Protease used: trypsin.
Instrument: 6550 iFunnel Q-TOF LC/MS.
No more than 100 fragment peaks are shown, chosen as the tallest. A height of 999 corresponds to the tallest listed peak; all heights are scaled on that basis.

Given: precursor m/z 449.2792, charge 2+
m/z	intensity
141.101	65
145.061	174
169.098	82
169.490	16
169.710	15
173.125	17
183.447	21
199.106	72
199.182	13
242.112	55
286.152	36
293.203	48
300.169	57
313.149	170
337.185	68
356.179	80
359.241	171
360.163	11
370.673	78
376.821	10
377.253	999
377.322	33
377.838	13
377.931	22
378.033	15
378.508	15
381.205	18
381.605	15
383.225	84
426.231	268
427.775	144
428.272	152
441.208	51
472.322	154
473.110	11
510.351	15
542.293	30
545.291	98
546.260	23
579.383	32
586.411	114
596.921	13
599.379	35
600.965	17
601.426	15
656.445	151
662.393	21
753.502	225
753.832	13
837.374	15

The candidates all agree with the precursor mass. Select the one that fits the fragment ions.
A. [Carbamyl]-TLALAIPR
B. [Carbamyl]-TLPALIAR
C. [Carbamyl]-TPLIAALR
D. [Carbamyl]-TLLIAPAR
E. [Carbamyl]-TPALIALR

(E)

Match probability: 90%
Matched peaks:
359.241	y3 +ALR
472.322	y4 +I
293.203	y5²⁺ +L
656.445	y6 +A
753.502	y7 +P
377.253	y7²⁺
145.061	b1 +[Carbamyl]-T
242.112	b2 +P
313.149	b3 +A
426.231	b4 +L
141.101	internal-PA-CO
169.098	internal-PA
579.383	internal-PALIAL